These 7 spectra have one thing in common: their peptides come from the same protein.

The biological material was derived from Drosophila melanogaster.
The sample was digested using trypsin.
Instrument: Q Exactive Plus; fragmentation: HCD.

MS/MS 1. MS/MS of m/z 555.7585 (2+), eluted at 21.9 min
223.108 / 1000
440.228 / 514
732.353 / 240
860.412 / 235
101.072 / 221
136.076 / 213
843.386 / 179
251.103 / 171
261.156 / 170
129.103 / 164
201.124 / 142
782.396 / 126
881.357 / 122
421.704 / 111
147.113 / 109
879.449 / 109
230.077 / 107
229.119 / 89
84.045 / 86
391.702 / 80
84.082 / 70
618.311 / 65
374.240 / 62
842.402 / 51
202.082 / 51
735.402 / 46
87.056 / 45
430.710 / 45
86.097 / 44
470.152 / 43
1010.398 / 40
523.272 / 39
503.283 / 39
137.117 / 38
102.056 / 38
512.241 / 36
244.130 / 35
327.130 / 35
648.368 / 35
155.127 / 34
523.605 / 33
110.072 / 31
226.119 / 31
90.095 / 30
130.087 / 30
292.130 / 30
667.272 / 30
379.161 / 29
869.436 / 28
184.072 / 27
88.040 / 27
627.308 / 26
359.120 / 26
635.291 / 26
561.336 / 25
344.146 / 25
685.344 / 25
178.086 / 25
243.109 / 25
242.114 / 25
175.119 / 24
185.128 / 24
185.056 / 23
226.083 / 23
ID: SYQNDQ[Deamidated]INK (confidence 0.99)
Fragment annotation: [(84.045, "Imm-Q-NH3"), (84.082, "Imm-K-NH3"), (86.097, "Imm-L/I"), (87.056, "Imm-N"), (88.040, "Imm-D"), (101.072, "Imm-Q"), (129.103, "y1-H2O"), (130.087, "y1-NH3"), (136.076, "Imm-Y"), (147.113, "y1"), (202.082, "int(ND-CO)"), (223.108, "a2"), (230.077, "int(ND)"), (243.109, "int(QN)"), (244.130, "y2-NH3"), (251.103, "b2"), (261.156, "y2"), (292.130, "int(YQ)"), (359.120, "int(NDQ[Deamidated])"), (374.240, "y3"), (379.161, "b3"), (421.704, "y7-H2O++"), (430.710, "y7++"), (503.283, "y4"), (512.241, "y8++"), (618.311, "y5"), (732.353, "y6"), (842.402, "y7-H2O"), (843.386, "y7-NH3"), (860.412, "y7")]

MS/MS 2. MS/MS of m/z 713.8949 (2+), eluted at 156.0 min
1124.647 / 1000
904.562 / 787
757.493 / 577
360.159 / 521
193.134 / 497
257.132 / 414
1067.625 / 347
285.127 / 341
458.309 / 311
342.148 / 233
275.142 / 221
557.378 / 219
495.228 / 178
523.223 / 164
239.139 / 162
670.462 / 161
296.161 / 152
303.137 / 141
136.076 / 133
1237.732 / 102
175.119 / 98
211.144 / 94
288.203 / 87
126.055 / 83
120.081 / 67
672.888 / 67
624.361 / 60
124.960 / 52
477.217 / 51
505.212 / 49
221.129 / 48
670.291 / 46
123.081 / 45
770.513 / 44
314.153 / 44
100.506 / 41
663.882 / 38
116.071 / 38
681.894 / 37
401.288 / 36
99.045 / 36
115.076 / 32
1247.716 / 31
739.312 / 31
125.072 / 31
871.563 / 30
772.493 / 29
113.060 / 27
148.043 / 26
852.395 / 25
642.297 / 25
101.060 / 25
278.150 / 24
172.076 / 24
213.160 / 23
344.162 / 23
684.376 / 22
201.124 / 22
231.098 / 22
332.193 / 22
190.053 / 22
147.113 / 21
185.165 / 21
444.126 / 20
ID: [Acetyl]-M[Oxidation]LGYFSLVGLLR (confidence 0.90)
Fragment annotation: [(120.081, "Imm-F"), (136.076, "Imm-Y"), (175.119, "y1"), (185.165, "int(LV-CO)"), (190.053, "b1"), (201.124, "int(SL)"), (213.160, "int(LV)"), (239.139, "b2-CH4SO"), (275.142, "a2"), (285.127, "b2-H2O"), (288.203, "y2"), (296.161, "b3-CH4SO"), (303.137, "b2"), (342.148, "b3-H2O"), (360.159, "b3"), (401.288, "y3"), (458.309, "y4"), (495.228, "a4"), (505.212, "b4-H2O"), (523.223, "b4"), (557.378, "y5"), (642.297, "a5"), (670.291, "b5"), (670.462, "y6"), (681.894, "precursor-CH4SO++"), (739.312, "b6-H2O"), (757.493, "y7"), (852.395, "b7-H2O"), (904.562, "y8"), (1067.625, "y9"), (1124.647, "y10"), (1237.732, "y11")]

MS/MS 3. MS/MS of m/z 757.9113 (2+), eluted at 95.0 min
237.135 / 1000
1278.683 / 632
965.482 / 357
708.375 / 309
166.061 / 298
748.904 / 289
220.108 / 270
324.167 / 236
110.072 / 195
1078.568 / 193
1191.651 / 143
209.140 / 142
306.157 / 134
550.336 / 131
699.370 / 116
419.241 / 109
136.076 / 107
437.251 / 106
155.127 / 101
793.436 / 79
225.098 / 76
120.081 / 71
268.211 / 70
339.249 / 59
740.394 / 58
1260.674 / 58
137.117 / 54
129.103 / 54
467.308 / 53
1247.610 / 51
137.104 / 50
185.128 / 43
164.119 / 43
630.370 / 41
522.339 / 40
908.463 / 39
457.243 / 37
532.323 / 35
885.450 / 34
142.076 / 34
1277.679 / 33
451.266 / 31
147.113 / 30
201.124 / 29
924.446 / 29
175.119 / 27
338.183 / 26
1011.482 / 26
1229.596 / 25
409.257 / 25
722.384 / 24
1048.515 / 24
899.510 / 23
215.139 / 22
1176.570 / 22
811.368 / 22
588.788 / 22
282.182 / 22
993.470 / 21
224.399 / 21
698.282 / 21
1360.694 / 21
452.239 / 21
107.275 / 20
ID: VHSLLGDYYQAIK[Label:13C(6)15N(2)] (confidence 0.99)
Fragment annotation: [(110.072, "Imm-H"), (136.076, "Imm-Y"), (137.117, "y1-H2O"), (155.127, "y1"), (185.128, "int(AI)"), (201.124, "int(SL)"), (209.140, "a2"), (225.098, "int(HS)"), (237.135, "b2"), (268.211, "y2"), (306.157, "b3-H2O"), (324.167, "b3"), (338.183, "int(HSL)"), (339.249, "y3"), (409.257, "a4"), (419.241, "b4-H2O"), (437.251, "b4"), (451.266, "int(HSLL)"), (467.308, "y4"), (522.339, "a5"), (532.323, "b5-H2O"), (550.336, "b5"), (588.788, "b10++"), (630.370, "y5"), (699.370, "y12-H2O++"), (708.375, "y12++"), (722.384, "b7"), (748.904, "precursor-H2O++"), (793.436, "y6"), (885.450, "b8"), (908.463, "y7"), (965.482, "y8"), (1048.515, "b9"), (1078.568, "y9"), (1176.570, "b10"), (1191.651, "y10"), (1229.596, "b11-H2O"), (1247.610, "b11"), (1260.674, "y11-H2O"), (1278.683, "y11"), (1360.694, "b12")]

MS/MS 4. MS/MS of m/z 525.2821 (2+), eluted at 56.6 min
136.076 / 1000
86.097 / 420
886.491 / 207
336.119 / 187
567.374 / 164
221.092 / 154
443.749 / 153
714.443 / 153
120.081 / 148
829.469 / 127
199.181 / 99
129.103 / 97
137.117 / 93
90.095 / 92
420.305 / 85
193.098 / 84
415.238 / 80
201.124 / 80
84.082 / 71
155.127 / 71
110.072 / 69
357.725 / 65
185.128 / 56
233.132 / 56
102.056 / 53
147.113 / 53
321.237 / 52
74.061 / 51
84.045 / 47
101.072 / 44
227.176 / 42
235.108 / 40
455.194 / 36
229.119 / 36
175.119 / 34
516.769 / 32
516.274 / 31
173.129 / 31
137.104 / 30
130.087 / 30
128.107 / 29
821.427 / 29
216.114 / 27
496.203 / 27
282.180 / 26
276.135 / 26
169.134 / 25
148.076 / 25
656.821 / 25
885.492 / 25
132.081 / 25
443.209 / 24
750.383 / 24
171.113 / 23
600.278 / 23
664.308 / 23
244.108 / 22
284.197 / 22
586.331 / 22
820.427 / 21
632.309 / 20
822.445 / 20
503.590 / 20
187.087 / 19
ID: YGDFFVR[Label:13C(6)15N(4)]K[Label:13C(6)15N(2)] (confidence 0.99)
Fragment annotation: [(120.081, "Imm-F"), (136.076, "Imm-Y"), (137.117, "y1-H2O"), (155.127, "y1"), (193.098, "a2"), (221.092, "b2"), (321.237, "y2"), (336.119, "b3"), (357.725, "y5++"), (415.238, "y6++"), (420.305, "y3"), (443.749, "y7++"), (516.274, "precursor-H2O++"), (516.769, "precursor-NH3++"), (567.374, "y4"), (714.443, "y5"), (829.469, "y6"), (886.491, "y7")]

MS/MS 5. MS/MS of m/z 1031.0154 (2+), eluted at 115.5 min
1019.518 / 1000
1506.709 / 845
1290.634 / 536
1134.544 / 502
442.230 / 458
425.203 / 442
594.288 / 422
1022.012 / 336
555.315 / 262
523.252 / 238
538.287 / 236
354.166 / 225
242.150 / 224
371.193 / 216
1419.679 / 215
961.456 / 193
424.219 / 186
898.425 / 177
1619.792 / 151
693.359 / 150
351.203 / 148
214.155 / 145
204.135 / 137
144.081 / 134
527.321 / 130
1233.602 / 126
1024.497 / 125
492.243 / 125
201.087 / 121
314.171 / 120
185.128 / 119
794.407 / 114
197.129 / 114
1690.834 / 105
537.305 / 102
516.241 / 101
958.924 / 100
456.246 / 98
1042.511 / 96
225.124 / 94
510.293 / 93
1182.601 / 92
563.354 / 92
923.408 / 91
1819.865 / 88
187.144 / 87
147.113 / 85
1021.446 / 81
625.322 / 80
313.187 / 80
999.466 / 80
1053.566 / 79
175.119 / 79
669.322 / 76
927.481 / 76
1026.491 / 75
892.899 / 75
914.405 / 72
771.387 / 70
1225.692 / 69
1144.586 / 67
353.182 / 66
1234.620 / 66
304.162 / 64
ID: QLEAISQ[Deamidated]GVDPQTVAGDFGK (confidence 0.99)
Fragment annotation: [(147.113, "y1"), (185.128, "int(AI)"), (201.087, "int(EA)"), (204.135, "y2"), (214.155, "a2"), (225.124, "b2-NH3"), (242.150, "b2"), (314.171, "int(LEA)"), (351.203, "y3"), (353.182, "b3-H2O"), (354.166, "b3-NH3"), (371.193, "b3"), (424.219, "b4-H2O"), (425.203, "b4-NH3"), (442.230, "b4"), (523.252, "y5"), (527.321, "a5"), (537.305, "b5-H2O"), (538.287, "b5-NH3"), (555.315, "b5"), (594.288, "y6"), (625.322, "b6-NH3"), (693.359, "y7"), (771.387, "b7"), (794.407, "y8"), (927.481, "b9"), (1019.518, "y10"), (1022.012, "precursor-H2O++"), (1024.497, "b10-H2O"), (1042.511, "b10"), (1134.544, "y11"), (1233.602, "y12"), (1290.634, "y13"), (1419.679, "y14"), (1506.709, "y15"), (1619.792, "y16"), (1690.834, "y17"), (1819.865, "y18")]

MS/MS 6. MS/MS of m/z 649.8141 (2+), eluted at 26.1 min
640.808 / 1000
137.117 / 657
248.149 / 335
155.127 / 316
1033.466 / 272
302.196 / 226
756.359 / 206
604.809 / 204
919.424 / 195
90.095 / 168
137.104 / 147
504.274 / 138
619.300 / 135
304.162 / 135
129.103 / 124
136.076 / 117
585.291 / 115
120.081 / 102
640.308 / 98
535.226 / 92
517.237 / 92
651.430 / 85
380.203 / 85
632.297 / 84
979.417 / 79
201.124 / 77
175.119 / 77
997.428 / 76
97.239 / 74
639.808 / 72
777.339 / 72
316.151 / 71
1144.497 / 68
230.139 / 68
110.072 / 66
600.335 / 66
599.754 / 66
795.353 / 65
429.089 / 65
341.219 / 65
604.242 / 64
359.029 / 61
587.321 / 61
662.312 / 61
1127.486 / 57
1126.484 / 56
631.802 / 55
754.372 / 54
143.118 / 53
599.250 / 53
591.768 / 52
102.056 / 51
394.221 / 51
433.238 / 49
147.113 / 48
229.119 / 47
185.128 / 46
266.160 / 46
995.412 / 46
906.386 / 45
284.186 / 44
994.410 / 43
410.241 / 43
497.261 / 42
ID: EK[Label:13C(6)15N(2)]NYHDAMFK[Label:13C(6)15N(2)] (confidence 0.99)
Fragment annotation: [(102.056, "a1"), (110.072, "Imm-H"), (120.081, "Imm-F"), (136.076, "Imm-Y"), (137.117, "y1-H2O"), (155.127, "y1"), (248.149, "b2-H2O"), (266.160, "b2"), (284.186, "y2-H2O"), (302.196, "y2"), (380.203, "b3"), (433.238, "y3"), (504.274, "y4"), (517.237, "y8++"), (585.291, "y9++"), (619.300, "y5"), (640.808, "precursor-H2O++"), (662.312, "b5-H2O"), (756.359, "y6"), (777.339, "b6-H2O"), (795.353, "b6"), (919.424, "y7"), (979.417, "b8-H2O"), (997.428, "b8"), (1033.466, "y8"), (1126.484, "b9-H2O"), (1127.486, "b9-H2O 13C"), (1144.497, "b9")]

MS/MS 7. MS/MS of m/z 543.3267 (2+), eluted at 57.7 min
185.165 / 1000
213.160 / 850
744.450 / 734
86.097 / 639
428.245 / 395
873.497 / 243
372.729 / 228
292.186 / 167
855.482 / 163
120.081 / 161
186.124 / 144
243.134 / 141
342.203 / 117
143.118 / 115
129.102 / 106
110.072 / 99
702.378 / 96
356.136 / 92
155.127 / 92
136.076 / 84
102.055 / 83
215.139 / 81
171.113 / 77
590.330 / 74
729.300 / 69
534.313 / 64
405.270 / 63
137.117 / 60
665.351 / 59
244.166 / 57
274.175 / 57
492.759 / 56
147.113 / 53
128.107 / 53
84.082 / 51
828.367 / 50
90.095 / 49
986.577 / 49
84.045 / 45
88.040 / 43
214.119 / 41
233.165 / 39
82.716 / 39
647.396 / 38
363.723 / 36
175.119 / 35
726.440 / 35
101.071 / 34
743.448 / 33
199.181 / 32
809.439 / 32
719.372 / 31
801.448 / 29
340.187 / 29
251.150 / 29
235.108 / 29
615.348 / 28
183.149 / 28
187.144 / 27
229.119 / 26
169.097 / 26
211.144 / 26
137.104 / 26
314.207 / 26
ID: VLEPIEIHK[Label:13C(6)15N(2)] (confidence 0.99)
Fragment annotation: [(84.045, "Imm-E-H2O"), (86.097, "Imm-L/I"), (102.055, "Imm-E"), (110.072, "Imm-H"), (137.117, "y1-H2O"), (155.127, "y1"), (183.149, "int(PI-CO)"), (185.165, "a2"), (211.144, "int(PI)"), (213.160, "b2"), (215.139, "int(LE-CO)"), (243.134, "int(LE)"), (251.150, "int(IH)"), (274.175, "y2-H2O"), (292.186, "y2"), (314.207, "a3"), (340.187, "int(LEP)"), (342.203, "b3"), (363.723, "y6-H2O++"), (372.729, "y6++"), (405.270, "y3"), (428.245, "y7-H2O++"), (534.313, "y4"), (590.330, "int(PIEIH)"), (647.396, "y5"), (726.440, "y6-H2O"), (744.450, "y6"), (855.482, "y7-H2O"), (873.497, "y7"), (986.577, "y8")]

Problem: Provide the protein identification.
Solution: Eukaryotic translation initiation factor 3 subunit L (eIF3l, Q9VTU4).

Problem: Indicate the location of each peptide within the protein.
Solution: QLEAISQGVDPQTVAGDFGK (214-233), MLGYFSLVGLLR (239-250), VHSLLGDYYQAIK (251-263), VLEPIEIHK (264-272), SYQNDQINK (325-333), EKNYHDAMFK (363-372), YGDFFVRK (516-523).

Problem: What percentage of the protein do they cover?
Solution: 81 of 539 residues; coverage 15%.